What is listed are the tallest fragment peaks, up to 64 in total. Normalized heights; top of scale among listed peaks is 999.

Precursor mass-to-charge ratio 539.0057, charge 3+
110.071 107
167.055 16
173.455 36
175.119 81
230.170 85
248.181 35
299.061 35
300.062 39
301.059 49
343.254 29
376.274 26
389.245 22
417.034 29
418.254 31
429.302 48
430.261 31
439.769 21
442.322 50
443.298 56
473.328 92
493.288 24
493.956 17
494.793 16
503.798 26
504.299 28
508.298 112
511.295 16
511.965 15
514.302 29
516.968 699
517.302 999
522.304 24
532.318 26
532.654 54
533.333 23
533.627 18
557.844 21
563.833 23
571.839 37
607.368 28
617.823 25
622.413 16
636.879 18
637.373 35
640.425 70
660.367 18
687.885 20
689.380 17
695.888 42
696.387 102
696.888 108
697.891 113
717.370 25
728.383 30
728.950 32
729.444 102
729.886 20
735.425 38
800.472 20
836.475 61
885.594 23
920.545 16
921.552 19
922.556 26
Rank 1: (+229.16)-IK(+229.16)GQPC(+57.02)PK(+229.16), 0.90
Modifications: a TMT 6/10/11-plex tag on the N-terminus, a TMT 6/10/11-plex tag on K2, carbamidomethylation on C6 and a TMT 6/10/11-plex tag on K8
Theoretical neutral mass: 1613.9896 Da
Precursor error: +3.5 ppm
Bond coverage: 4 of 7
From protein: Ubiquitin carboxyl-terminal hydrolase 4 (USP4, Q13107)
Taxon: Homo sapiens
Observed mass: 1613.995 Da
Order taken from the database: K2-Q4, P5-C6
Peak labels:
110.071 107 unassigned
167.055 16 unassigned
173.455 36 unassigned
175.119 81 unassigned
230.170 85 whole tag
248.181 35 unassigned
299.061 35 unassigned
300.062 39 unassigned
301.059 49 unassigned
343.254 29 b(1)
376.274 26 y(1)
389.245 22 unassigned
417.034 29 unassigned
418.254 31 unassigned
429.302 48 unassigned
430.261 31 unassigned
439.769 21 unassigned
442.322 50 unassigned
443.298 56 b(4)++
473.328 92 y(2)
493.288 24 unassigned
493.956 17 unassigned
494.793 16 unassigned
503.798 26 unassigned
504.299 28 unassigned
508.298 112 unassigned
511.295 16 unassigned
511.965 15 unassigned
514.302 29 unassigned
516.968 699 unassigned
517.302 999 unassigned
522.304 24 unassigned
532.318 26 unassigned
532.654 54 unassigned
533.333 23 precursor-NH3+++
533.627 18 unassigned
557.844 21 unassigned
563.833 23 unassigned
571.839 37 b(6)++
607.368 28 unassigned
617.823 25 unassigned
622.413 16 unassigned
636.879 18 y(7)++
637.373 35 unassigned
640.425 70 unassigned
660.367 18 unassigned
687.885 20 unassigned
689.380 17 unassigned
695.888 42 unassigned
696.387 102 unassigned
696.888 108 unassigned
697.891 113 unassigned
717.370 25 unassigned
728.383 30 unassigned
728.950 32 unassigned
729.444 102 unassigned
729.886 20 unassigned
735.425 38 unassigned
800.472 20 unassigned
836.475 61 unassigned
885.594 23 b(4)
920.545 16 unassigned
921.552 19 unassigned
922.556 26 unassigned

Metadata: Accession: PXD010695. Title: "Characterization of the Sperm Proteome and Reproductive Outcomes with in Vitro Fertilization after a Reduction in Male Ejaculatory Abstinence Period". Species: Homo sapiens. Conditions of this sample: material: sperm from semen; clinical group: normal. The protease here was trypsin. These are HCD spectra acquired on Orbitrap Fusion.